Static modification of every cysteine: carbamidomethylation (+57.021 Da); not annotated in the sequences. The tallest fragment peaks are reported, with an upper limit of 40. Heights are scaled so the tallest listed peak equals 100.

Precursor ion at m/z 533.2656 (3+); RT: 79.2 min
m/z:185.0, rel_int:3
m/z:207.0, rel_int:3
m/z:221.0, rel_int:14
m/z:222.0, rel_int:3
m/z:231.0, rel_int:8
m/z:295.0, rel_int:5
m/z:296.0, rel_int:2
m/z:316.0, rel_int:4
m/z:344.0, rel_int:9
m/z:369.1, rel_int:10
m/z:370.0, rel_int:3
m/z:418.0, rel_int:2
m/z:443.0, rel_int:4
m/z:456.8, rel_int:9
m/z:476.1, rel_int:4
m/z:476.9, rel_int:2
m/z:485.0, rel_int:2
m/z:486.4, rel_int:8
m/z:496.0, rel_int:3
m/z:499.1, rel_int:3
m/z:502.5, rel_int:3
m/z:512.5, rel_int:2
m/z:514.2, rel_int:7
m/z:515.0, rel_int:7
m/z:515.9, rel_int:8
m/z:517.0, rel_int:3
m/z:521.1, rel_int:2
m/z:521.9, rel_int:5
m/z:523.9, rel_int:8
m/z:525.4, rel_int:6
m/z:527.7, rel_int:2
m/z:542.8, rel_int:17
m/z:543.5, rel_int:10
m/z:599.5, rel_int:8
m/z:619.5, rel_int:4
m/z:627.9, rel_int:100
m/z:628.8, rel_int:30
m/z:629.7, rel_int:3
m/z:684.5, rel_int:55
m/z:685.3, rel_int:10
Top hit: DDIGLLHYFYWR [confident]
Modifications: none
Chemical formula: C78H104N18O19
Calculated mass: 1596.7725 Da
Precursor error: +1.5 ppm
Explained intensity: 53%
Bonds covered: 3 of 11
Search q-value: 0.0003
Measured neutral mass: 1596.775 Da
Order not fixed by the main ion series: G4-L5, L6-R12
Explained peaks: 231.0 [b2+], 316.0 [a3+], 344.0 [b3+], 456.8 [y10+++], 514.2 [b5+], 542.8 [y7++], 627.9 [y9++], 684.5 [y10++]

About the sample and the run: Cleaved with trypsin. Fragmentation technique: CID. Low-resolution MS/MS; allow 0.5 m/z on fragment masses.